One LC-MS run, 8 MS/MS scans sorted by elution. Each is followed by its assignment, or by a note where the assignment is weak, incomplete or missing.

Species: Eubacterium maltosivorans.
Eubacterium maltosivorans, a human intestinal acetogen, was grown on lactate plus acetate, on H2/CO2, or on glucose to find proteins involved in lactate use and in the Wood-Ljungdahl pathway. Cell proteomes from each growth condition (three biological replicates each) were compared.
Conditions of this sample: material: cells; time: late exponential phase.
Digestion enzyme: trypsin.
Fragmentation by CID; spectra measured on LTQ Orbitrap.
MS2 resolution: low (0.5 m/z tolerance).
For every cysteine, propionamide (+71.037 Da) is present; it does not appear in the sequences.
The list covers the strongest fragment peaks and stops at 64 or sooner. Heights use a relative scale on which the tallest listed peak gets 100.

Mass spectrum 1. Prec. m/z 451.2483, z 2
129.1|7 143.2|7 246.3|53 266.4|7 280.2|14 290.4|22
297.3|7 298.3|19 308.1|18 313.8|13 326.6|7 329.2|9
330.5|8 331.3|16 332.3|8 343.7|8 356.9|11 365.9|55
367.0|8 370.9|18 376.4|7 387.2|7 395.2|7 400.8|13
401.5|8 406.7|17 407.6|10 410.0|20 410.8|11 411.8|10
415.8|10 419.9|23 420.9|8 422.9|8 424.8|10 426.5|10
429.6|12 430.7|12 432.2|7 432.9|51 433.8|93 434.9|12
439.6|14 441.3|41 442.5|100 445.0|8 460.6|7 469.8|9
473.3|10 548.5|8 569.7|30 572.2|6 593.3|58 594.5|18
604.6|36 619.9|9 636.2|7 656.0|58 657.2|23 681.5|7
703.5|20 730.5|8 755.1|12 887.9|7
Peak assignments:
y2 +VK	246.3
y6	604.6
y7 +V	703.5
y8++ +P	400.8
b3 +TPV	298.3
y1-H2O	129.1
b3-H2O	280.2
parent-H2O++	442.5
Possible identities:
1. TPVAATDVK (35%)

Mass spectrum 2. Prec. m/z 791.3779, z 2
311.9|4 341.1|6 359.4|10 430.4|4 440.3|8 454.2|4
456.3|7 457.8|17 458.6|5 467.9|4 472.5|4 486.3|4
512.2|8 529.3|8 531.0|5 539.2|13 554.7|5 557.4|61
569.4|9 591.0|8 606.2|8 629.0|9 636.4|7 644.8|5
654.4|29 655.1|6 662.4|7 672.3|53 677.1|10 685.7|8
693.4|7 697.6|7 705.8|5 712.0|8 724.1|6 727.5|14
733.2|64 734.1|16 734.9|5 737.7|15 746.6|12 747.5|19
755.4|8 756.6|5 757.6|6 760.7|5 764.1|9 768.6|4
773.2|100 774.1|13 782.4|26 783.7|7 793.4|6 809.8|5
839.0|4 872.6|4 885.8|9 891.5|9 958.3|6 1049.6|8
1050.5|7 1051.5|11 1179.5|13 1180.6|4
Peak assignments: none made
Possible identities: none found

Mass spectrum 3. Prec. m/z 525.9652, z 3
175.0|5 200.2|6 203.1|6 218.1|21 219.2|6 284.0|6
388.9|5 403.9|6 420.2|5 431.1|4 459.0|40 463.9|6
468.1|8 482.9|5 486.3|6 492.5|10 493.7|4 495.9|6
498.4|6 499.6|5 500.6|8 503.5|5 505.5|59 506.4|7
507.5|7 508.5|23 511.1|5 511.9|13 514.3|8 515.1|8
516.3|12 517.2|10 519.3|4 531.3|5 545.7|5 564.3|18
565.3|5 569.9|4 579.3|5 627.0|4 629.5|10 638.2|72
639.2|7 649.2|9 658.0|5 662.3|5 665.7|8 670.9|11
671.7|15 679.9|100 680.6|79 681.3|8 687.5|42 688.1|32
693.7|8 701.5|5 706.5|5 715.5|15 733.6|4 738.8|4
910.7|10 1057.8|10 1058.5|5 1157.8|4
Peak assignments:
y2 +AK	218.1
y9++	500.6
y10++ +K	564.3
y11++ +F	638.2
y12++ +V	687.5
y12+++	459.0
y13+++ +T	492.5
b2 +TT	203.1
b6	733.6
b9++ +PQG	508.5
b12++ +LTE	679.9
y2-H2O	200.2
b12-H2O++	670.9
a2	175.0
b13++ or b6-H2O	715.5
Possible identities:
1. TTVFKRPQGLTEAK (99%)

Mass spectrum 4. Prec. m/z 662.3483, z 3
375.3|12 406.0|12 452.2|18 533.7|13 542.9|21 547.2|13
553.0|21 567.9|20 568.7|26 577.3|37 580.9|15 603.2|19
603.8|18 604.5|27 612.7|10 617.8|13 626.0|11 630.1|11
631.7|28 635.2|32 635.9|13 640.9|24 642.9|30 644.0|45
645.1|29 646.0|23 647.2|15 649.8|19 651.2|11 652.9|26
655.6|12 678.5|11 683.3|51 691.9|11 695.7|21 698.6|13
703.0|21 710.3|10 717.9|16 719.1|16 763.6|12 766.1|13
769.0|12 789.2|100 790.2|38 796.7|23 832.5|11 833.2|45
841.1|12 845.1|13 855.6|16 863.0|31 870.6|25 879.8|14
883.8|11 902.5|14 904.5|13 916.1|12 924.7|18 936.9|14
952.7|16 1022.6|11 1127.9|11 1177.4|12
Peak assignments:
y3 +VTR	375.3
y5 +ND	604.5
y7 +DI	832.5
b8	796.7
b12++	577.3
b13++ +D	635.2
b17++	855.6
y12-H2O++	642.9
Possible identities:
1. AGDKLVVIGDNADINDVTR (60%)

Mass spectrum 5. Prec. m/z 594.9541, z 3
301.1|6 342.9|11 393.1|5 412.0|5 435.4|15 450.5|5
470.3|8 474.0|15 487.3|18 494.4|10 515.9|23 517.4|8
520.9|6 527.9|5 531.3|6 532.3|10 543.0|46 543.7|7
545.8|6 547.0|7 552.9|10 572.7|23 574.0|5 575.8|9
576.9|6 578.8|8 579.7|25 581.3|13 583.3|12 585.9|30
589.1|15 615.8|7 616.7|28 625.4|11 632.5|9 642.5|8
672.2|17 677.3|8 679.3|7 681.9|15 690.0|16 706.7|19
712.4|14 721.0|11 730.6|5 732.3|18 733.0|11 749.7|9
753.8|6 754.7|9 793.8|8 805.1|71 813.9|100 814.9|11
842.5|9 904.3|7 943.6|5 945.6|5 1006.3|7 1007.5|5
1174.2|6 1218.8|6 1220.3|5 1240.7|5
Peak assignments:
y7++	435.4
y10++ +QFS	616.7
y11++ +M	681.9
y13++ +YT	813.9
y13+++	543.0
b11++	672.2
b12++ +P	721.0
y13-H2O++	805.1
b9-H2O++	517.4
y6 or y12++	732.3
parent-H2O+++	589.1
Possible identities:
1. GVYTMQFSHYEPVPK (55%)

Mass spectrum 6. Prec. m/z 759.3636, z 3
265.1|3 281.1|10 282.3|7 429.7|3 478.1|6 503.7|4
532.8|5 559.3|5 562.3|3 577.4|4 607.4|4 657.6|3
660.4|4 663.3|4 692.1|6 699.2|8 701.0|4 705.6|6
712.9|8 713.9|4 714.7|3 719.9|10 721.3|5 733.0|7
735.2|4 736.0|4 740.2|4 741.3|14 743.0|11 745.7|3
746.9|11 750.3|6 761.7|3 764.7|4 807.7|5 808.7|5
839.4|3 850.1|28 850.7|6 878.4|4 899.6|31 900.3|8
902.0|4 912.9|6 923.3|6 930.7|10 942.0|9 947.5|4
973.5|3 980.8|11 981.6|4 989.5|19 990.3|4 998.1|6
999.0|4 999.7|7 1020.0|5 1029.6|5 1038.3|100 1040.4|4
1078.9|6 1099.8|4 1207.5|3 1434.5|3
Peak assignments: none made
Possible identities: no confident match

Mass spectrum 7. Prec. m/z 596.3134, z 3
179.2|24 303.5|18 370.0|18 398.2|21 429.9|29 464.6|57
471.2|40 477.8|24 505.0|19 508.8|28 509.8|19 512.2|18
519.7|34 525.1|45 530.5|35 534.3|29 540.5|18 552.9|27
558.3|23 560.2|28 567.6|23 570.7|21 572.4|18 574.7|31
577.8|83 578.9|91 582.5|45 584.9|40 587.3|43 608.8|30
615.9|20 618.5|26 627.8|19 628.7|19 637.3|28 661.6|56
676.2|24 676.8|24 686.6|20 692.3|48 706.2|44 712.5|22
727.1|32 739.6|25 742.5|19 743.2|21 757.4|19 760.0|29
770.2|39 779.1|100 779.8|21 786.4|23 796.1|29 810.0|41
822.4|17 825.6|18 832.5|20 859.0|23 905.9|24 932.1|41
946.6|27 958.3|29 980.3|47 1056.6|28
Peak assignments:
y5	618.5
y7 +TL	832.5
y8 +N	946.6
y9++ +L	530.5
y10++ +R	608.8
y13++ +ILD	779.1
b5	572.4
b9	1056.6
b13++	757.4
y13+++ or b9-H2O++	519.7
Possible identities:
1. TEILDRLNTLDDNVR (40%)

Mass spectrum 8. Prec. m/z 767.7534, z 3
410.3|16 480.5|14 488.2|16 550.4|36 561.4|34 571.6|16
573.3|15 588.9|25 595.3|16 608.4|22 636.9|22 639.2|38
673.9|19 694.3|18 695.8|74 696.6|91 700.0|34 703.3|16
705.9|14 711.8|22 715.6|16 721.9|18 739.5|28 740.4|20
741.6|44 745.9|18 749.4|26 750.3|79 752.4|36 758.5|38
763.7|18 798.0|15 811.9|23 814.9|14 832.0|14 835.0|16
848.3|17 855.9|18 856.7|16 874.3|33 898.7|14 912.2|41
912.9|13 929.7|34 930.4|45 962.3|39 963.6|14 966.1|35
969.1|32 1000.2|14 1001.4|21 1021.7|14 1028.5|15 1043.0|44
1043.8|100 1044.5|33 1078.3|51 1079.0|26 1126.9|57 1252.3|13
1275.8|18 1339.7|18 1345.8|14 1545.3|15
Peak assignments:
y4	488.2
y6 +VK	715.6
y8 +DV	929.7
y9 +V	1028.5
y10++ +F	588.9
y13++ +KQY	798.0
y14++ +D	855.9
y15++ +L	912.2
y17++ +YV	1043.0
y17+++	695.8
b8	963.6
b17++	1021.7
b18++ +I	1078.3
Possible identities:
1. SEYVLDKQYFVDVVKDLIK (99%)